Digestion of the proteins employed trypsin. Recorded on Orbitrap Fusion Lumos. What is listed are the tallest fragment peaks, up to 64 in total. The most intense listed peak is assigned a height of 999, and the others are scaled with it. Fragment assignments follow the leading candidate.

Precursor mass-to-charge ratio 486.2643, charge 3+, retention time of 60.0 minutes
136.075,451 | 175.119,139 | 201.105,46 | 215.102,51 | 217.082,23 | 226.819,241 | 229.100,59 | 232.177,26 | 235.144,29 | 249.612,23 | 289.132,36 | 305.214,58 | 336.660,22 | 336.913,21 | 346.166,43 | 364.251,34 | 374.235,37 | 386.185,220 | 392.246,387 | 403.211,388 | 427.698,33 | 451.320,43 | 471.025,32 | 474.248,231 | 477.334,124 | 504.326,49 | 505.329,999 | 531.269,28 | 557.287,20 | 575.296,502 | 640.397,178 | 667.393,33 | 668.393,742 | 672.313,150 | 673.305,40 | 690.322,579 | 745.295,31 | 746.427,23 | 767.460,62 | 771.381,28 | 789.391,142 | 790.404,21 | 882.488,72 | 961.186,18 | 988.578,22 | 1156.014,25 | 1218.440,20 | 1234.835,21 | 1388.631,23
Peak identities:
- 175.119: y1
- 403.211: y3
- 474.248: y4
- 575.296: y5
- 690.322: y6
- 789.391: y7
- 392.246: b1
- 505.329: b2
- 668.393: b3
- 767.460: b4
- 882.488: b5
- 289.132: y2-NH3
- 386.185: y3-NH3
- 557.287: y5-H2O
- 672.313: y6-H2O
- 336.660: y6-H2O 2+
- 771.381: y7-H2O
- 364.251: a1
- 477.334: a2
- 640.397: a3
- 201.105: int PM-CO
- 215.102: int VD
- 217.082: int DT
- 229.100: int PM
- 136.075: imm Y
- 305.214: tag ion
Likeliest peptide: [TMTpro]-SLYVDTAPMR [0.99]
Theoretical neutral mass: 1455.7716 Da | Share of listed intensity explained: 87% | Bonds covered: 8 of 9 | Observed mass: 1455.771 Da | Residues whose order the peaks leave open: P8-M9